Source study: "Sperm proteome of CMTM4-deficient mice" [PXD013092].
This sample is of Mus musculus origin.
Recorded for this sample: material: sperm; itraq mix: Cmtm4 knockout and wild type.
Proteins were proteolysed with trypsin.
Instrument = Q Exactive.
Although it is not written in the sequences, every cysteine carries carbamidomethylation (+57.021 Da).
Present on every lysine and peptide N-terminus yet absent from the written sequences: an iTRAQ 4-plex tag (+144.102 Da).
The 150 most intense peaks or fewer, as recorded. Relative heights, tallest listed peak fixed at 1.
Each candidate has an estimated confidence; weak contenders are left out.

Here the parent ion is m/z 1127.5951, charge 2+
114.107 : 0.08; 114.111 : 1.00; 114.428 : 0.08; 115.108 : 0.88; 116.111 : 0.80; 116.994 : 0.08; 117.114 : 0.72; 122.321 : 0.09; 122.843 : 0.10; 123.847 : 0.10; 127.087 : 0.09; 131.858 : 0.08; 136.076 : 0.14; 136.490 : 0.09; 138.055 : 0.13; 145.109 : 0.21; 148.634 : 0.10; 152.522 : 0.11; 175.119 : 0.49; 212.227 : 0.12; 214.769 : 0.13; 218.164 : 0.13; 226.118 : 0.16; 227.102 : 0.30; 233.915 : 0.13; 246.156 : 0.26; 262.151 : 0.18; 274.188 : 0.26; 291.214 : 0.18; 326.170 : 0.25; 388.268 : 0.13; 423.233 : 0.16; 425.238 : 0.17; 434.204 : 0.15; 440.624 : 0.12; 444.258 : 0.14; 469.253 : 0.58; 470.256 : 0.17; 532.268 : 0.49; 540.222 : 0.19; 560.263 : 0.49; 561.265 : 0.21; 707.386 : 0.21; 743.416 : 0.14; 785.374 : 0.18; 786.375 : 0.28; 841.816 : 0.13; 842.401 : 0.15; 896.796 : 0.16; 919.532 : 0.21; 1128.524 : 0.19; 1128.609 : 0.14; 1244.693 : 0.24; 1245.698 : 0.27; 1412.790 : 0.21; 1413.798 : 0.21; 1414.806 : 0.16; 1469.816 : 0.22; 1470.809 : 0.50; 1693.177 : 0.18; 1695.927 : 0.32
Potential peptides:
- TGPCPQGPAPEVVIYQQLR	probable
Elemental formula: C97[13C]3H160N27[15N]O29S; Error: +2.6 ppm; Intensity explained: 60%; Backbone bonds with an ion: 8 of 18; Protein's organism: Mus musculus; Order not fixed by the main ion series: G2-C4, P5-Q6, P8-A9, P10-V12, V13-I14, Y15-L18
Peaks accounted for:
y1	175.119
y5	707.386
y7	919.532
y10	1244.693
y12	1412.790
y13	1469.816
b1	246.156
b4	560.263
b6	785.374
b7	842.401
a1	218.164
a4	532.268
int(GPA)	226.118
int(PEV)	326.170
int(PEVV)	425.238
int(PCPQG)	540.222
imm Y	136.076
intact tag	145.109
reporter ion	114.107
reporter ion	114.111
reporter ion	115.108
reporter ion	116.111
reporter ion	117.114
b4 iso1	561.265
y10 iso1	1245.698
y12 iso1	1413.798
y12 iso2	1414.806